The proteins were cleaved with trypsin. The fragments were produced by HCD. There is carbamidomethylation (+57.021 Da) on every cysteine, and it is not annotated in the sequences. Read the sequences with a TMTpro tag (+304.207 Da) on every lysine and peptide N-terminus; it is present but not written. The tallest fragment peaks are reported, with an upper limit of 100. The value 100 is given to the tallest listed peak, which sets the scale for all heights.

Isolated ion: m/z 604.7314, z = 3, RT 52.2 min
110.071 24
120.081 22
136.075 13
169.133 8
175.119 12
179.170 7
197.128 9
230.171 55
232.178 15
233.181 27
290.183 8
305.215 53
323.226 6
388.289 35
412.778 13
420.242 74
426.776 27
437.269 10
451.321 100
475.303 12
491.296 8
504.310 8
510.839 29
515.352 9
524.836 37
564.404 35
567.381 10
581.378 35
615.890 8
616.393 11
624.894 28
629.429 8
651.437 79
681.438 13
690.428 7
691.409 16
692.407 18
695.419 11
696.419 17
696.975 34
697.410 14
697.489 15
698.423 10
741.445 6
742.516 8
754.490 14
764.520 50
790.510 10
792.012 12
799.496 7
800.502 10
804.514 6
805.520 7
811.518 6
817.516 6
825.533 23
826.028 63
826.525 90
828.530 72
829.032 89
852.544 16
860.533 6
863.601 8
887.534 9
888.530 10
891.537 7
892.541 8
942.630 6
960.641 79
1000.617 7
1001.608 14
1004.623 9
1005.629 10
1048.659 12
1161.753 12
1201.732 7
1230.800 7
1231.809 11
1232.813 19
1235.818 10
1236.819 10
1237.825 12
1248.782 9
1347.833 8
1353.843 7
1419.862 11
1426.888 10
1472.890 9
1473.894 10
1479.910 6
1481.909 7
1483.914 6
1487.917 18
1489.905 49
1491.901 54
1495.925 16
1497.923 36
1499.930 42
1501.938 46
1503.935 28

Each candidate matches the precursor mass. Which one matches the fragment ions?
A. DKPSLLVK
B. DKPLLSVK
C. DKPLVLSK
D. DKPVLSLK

DKPVLSLK (D). Ion matches (b and y): 9 for A, 9 for B, 12 for C and 17 for D.

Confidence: 0.99
Peaks accounted for: 305.215 -> whole tag; 420.242 -> b(1); 426.776 -> b(2)^2; 451.321 -> y(1); 475.303 -> b(3)^2; 524.836 -> b(4)^2; 564.404 -> y(2); 581.378 -> b(5)^2; 615.890 -> b(6)-18^2; 616.393 -> b(6)-18^2 13C; 624.894 -> b(6)^2; 629.429 -> internal-KPV; 651.437 -> y(3); 681.438 -> b(7)^2; 696.975 -> y(7)^2; 742.516 -> internal-KPVL; 764.520 -> y(4); 852.544 -> b(2); 942.630 -> y(6)-18; 960.641 -> y(6); 1048.659 -> b(4); 1161.753 -> b(5); 1248.782 -> b(6)